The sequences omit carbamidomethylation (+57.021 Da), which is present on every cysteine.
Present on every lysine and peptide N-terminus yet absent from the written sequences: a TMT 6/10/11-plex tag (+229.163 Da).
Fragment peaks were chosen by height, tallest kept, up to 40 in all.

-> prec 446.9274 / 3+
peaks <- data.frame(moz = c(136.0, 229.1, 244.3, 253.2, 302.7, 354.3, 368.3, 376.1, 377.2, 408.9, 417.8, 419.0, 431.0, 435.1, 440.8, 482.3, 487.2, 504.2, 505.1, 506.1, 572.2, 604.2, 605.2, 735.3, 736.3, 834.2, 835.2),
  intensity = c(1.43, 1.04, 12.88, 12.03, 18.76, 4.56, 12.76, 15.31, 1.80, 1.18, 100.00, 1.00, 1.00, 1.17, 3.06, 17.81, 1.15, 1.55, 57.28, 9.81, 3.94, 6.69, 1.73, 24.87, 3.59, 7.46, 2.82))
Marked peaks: y1+ +K at 376.1 | y2+ +E at 505.1 | y2++ at 253.2 | y3+ +V at 604.2 | y3++ at 302.7 | b3+ +IND at 572.2 | b4+ +Y at 735.3 | b4++ at 368.3 | b5+ +V at 834.2 | b5++ at 417.8 | b6++ +E at 482.3 | prec-H2O+++ at 440.8 | y1+ iso1 at 377.2 | y2+ iso1 at 506.1 | y3+ iso1 at 605.2 | b4+ iso1 at 736.3 | b5+ iso1 at 835.2
Matches:
#1 INDYVEK | likely

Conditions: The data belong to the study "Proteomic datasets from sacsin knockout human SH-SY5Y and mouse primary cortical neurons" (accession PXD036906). Derived from Mus musculus. Digestion protease: trypsin. The fragments were produced by CID. Fragments were measured at unit resolution, so match them within 0.5 m/z.